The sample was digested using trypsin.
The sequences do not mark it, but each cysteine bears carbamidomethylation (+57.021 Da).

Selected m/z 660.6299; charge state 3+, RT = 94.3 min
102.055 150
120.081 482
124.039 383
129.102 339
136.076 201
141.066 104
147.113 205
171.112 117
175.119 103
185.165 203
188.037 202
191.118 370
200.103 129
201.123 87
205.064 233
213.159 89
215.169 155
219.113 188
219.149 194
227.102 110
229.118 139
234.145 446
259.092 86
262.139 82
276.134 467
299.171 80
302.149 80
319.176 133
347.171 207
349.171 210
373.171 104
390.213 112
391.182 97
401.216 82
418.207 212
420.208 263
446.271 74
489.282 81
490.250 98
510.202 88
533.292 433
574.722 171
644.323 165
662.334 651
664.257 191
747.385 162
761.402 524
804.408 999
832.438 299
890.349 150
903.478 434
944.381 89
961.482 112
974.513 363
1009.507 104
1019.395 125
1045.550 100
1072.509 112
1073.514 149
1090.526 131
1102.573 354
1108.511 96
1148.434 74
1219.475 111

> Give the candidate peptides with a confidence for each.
{"GM(ox)EDKSPEEEAVELADSK": "99%"}

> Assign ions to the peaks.
102.055 (imm. E); 129.102 (y1-H2O); 141.066 (b2-CH4SO); 147.113 (y1); 205.064 (b2); 234.145 (y2); 349.171 (y3); 373.171 (EDK internal); 420.208 (y4); 510.202 (b9++); 533.292 (y5); 574.722 (b10++); 644.323 (y6-H2O); 662.334 (y6); 664.257 (b6); 761.402 (y7); 832.438 (y8); 890.349 (b8); 961.482 (y9); 1019.395 (b9); 1072.509 (y10-H2O); 1073.514 (y10-H2O isotope); 1090.526 (y10); 1148.434 (b10); 1219.475 (b11)

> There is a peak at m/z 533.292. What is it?
The ion observed at m/z 533.292 is y5. It represents the last 5 residues (LADSK), charge 1+.